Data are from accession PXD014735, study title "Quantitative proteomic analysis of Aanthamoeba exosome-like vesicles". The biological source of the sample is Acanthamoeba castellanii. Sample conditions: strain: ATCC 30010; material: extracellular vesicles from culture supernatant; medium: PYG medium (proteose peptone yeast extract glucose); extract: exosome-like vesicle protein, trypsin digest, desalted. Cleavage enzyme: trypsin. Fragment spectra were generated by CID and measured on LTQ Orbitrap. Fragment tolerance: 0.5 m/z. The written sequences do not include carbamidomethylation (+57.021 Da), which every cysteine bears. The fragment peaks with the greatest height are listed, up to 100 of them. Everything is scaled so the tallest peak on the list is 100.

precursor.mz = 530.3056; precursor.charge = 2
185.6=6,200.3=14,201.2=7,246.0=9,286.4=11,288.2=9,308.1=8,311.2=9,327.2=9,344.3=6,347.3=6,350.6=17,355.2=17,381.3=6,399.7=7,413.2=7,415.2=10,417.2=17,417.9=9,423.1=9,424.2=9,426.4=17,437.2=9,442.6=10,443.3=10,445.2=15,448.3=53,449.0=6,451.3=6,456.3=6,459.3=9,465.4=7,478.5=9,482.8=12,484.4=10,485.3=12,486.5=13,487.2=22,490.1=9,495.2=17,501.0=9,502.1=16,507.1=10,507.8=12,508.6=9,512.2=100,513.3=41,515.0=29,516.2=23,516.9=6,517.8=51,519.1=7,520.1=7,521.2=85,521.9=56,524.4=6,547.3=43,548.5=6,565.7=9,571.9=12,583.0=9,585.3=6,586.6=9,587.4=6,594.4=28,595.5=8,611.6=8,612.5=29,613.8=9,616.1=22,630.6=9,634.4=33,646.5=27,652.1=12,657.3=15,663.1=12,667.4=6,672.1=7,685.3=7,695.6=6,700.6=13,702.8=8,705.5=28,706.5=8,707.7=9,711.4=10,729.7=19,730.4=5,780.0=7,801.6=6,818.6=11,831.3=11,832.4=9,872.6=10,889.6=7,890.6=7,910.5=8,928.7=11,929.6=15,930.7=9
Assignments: 246.0 (y2 +NI); 347.3 (y3 +T); 448.3 (y4 +T); 547.3 (y5 +V); 634.4 (y6 +S); 705.5 (y7 +A); 818.6 (y8 +I); 889.6 (y9 +A); 355.2 (b4); 426.4 (b5 +A); 612.5 (b7 +SV); 594.4 (b7-H2O); 695.6 (b8-H2O); 910.5 (b10-H2O); 327.2 (a4); 521.2 (parent-H2O 2+); 548.5 (y5 13C); 595.5 (b7-H2O 13C); 706.5 (y7 13C)
Peptide candidates:
* VAAIASVTTNI 0.99
PTMs: none
Precursor mass error: -0.5 ppm
Intensity explained: 28%
Protein: Amidohydrolase domain containing protein (ACA1_165810, L8HGR3)
Position in protein: 822-832
Organism: Acanthamoeba castellanii
Peptide ends: one end was not made by the enzyme